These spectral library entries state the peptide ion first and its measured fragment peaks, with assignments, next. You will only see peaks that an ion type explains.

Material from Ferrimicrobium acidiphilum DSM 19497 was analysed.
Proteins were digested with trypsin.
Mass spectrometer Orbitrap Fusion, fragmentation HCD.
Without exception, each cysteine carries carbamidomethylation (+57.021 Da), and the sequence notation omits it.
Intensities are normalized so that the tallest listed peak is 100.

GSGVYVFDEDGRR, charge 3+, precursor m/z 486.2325
(127.050 2) <b2-18>
(129.112 1) <immonium R>
(136.075 8) <immonium Y>
(145.061 5) <b2>
(175.119 5) <y1>
(184.071 7) <b3-18>
(194.624 5) <y3(2+)>
(235.144 8) <internal-VY-28>
(263.139 5) <internal-VY>
(273.156 9) <a4>
(301.150 5) <b4>
(316.658 12) <y5(2+)>
(320.161 3) <internal-GVY>
(388.239 4) <y3>
(447.707 23) <y7(2+)>
(480.229 13) <prec-18(3+)>
(497.242 29) <y8(2+)>
(578.773 100) <y9(2+)>
(628.307 8) <y10(2+)>
(656.819 42) <y11(2+)>
(877.378 7) <y7-17>
How sure: high, 99%